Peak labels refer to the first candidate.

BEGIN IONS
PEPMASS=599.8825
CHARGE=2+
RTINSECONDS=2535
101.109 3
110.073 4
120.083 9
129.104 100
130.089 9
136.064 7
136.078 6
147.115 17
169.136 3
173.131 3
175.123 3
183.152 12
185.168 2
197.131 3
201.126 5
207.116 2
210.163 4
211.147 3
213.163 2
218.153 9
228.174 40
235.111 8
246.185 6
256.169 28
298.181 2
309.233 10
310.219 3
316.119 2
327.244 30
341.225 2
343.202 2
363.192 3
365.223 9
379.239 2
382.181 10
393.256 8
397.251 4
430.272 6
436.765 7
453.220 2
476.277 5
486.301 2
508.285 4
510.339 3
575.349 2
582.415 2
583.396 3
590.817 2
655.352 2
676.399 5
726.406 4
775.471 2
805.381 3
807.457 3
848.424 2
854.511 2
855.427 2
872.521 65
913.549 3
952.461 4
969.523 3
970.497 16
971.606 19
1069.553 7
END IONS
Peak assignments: 101.109 = imm K, 129.104 = y1-H2O, 130.089 = y1-NH3, 147.115 = y1, 210.163 = b2-H2O, 211.147 = b2-NH3, 228.174 = b2, 298.181 = PVT internal, 309.233 = b3-H2O, 310.219 = b3-NH3, 327.244 = b3, 363.192 = y3, 397.251 = VPVT internal, 436.765 = y8(2+), 476.277 = y4, 486.301 = y9(2+), 510.339 = PVTVL internal, 575.349 = y5, 676.399 = y6, 775.471 = y7, 854.511 = y8-H2O, 872.521 = y8
Ranking:
- VKVPVTVLTDK (99%)
Mods: none; Formula: C55H99N13O16; Theoretical neutral mass: 1197.7333 Da; Precursor mass error: +14.3 ppm; Share of listed intensity explained: 58%; Bonds covered: 8 of 10; Measured neutral mass: 1197.750 Da; Order not fixed by the main ion series: V1-K2, T9-D10

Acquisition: Experimental condition: material: bacterial cells; medium: meat simulation medium; time: exponential growth phase. Proteolysis was carried out with trypsin. Tandem mass spectra were obtained on Q Exactive HF-X by means of HCD fragmentation.